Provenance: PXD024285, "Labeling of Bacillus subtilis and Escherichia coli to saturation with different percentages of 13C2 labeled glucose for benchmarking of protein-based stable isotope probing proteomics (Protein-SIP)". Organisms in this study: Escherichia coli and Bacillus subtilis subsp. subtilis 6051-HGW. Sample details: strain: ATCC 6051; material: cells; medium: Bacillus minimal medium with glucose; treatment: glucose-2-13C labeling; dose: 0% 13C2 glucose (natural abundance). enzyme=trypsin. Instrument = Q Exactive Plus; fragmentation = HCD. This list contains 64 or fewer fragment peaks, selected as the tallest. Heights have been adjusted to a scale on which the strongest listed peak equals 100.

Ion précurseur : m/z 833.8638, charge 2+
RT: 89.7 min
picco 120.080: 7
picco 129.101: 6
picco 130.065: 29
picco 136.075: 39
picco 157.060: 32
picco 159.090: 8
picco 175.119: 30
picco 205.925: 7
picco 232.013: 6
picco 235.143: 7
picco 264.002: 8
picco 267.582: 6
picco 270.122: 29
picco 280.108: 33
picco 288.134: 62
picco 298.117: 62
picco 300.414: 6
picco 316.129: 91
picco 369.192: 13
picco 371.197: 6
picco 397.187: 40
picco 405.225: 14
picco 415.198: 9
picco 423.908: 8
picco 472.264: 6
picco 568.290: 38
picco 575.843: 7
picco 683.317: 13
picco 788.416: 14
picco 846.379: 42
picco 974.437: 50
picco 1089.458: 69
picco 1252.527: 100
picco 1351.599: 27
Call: EWVYDQYDYMVR
Conf.: almost certain
Mods: none; Elemental formula: C77H103N17O23S; Theoretical neutral mass: 1665.7133 Da; Explained intensity: 75%; Cleavages seen: 9 of 11; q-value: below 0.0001; Protein's organism: Bacillus subtilis; Observed mass: 1665.713 Da
Peak identities:
picco 120.080: 7 "unassigned"
picco 129.101: 6 "unassigned"
picco 130.065: 29 "unassigned"
picco 136.075: 39 "imm Y"
picco 157.060: 32 "unassigned"
picco 159.090: 8 "imm W"
picco 175.119: 30 "y1"
picco 205.925: 7 "unassigned"
picco 232.013: 6 "unassigned"
picco 235.143: 7 "unassigned"
picco 264.002: 8 "unassigned"
picco 267.582: 6 "unassigned"
picco 270.122: 29 "unassigned"
picco 280.108: 33 "unassigned"
picco 288.134: 62 "a2"
picco 298.117: 62 "b2-H2O"
picco 300.414: 6 "unassigned"
picco 316.129: 91 "b2"
picco 369.192: 13 "unassigned"
picco 371.197: 6 "unassigned"
picco 397.187: 40 "b3-H2O"
picco 405.225: 14 "y3"
picco 415.198: 9 "b3"
picco 423.908: 8 "unassigned"
picco 472.264: 6 "unassigned"
picco 568.290: 38 "y4"
picco 575.843: 7 "unassigned"
picco 683.317: 13 "y5"
picco 788.416: 14 "unassigned"
picco 846.379: 42 "y6"
picco 974.437: 50 "y7"
picco 1089.458: 69 "y8"
picco 1252.527: 100 "y9"
picco 1351.599: 27 "y10"